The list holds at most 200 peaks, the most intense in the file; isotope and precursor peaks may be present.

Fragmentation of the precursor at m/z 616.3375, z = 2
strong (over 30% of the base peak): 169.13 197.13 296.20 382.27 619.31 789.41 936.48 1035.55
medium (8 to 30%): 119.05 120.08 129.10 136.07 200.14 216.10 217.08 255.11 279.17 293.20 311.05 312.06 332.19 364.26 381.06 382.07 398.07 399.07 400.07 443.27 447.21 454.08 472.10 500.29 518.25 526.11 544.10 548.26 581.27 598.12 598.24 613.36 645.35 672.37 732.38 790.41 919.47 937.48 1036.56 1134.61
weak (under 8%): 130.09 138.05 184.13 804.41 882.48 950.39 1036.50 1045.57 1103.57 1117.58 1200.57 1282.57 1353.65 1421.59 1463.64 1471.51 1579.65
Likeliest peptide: PVVFGLATDGQK 99%
Elemental formula: C56H90N14O17
Calculated mass: 1230.6608 Da
Share of listed intensity explained: 56%
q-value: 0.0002
Neutral mass: 1230.660 Da
Peak labels:
120.08: imm F
129.10: y1-H2O
130.09: y1-NH3
169.13: a2
197.13: b2
296.20: b3
332.19: y3
443.27: b4
447.21: y4
500.29: b5
548.26: y5
619.31: y6
732.38: y7
789.41: y8
790.41: y8 M+1
882.48: b9-H2O
936.48: y9
937.48: y9 M+1
1035.55: y10
1036.56: y10 M+1
1117.58: y11-NH3
1134.61: y11

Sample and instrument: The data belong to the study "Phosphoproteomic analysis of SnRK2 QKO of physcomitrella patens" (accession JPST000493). Sample details: organism: Physcomitrella patens. Proteins were cut into peptides with trypsin. Acquired on TripleTOF 5600.